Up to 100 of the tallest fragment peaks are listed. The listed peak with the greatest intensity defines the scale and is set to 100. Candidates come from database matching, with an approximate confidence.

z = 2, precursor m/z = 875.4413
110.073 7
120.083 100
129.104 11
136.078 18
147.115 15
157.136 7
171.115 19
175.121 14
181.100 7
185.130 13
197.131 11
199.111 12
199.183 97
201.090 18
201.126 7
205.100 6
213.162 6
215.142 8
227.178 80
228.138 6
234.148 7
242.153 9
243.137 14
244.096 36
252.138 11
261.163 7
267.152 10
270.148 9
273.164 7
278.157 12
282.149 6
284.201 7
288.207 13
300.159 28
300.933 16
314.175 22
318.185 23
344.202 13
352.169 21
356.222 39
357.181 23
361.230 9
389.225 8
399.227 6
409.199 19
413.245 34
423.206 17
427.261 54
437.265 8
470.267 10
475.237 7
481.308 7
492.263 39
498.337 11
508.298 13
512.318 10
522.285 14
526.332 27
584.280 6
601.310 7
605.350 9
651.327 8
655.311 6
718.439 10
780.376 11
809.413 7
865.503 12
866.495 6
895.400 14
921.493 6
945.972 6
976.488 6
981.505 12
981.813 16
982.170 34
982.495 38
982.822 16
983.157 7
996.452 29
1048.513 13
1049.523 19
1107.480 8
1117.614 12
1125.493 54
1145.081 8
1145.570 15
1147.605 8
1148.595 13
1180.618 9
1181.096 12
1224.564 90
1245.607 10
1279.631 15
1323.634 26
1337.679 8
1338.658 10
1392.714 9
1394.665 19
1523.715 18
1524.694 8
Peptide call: LIEAVVETDEELMMK
Conf.: 90%
Lower-ranked matches: -
PTMs: none; Theoretical neutral mass: 1748.8576 Da; Precursor mass error: +6.0 ppm; Explained intensity: 43%; Neutral mass: 1748.868 Da; Residues whose order the peaks leave open: none
Peak annotations: 147.115 [y1], 278.157 [y2], 409.199 [y3], 522.285 [y4], 651.327 [y5], 780.376 [y6], 895.400 [y7], 996.452 [y8], 1125.493 [y9], 1224.564 [y10], 1323.634 [y11], 1394.665 [y12], 1523.715 [y13], 227.178 [b2], 356.222 [b3], 427.261 [b4], 526.332 [b5], 129.104 [y1-H2O], 1107.480 [y9-H2O], 199.183 [a2], 498.337 [a5], 282.149 [internal-EAV-H2O], 300.159 [internal-EAV], 314.175 [internal-IEA], 399.227 [internal-EAVV], 413.245 [internal-IEAV]

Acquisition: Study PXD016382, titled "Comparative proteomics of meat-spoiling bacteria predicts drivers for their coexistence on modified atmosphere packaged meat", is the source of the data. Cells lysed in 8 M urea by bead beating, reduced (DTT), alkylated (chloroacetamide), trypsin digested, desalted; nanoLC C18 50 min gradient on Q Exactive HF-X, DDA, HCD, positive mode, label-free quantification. Proteins were digested with trypsin. MS instrument: Q Exactive HF-X | fragmentation: HCD.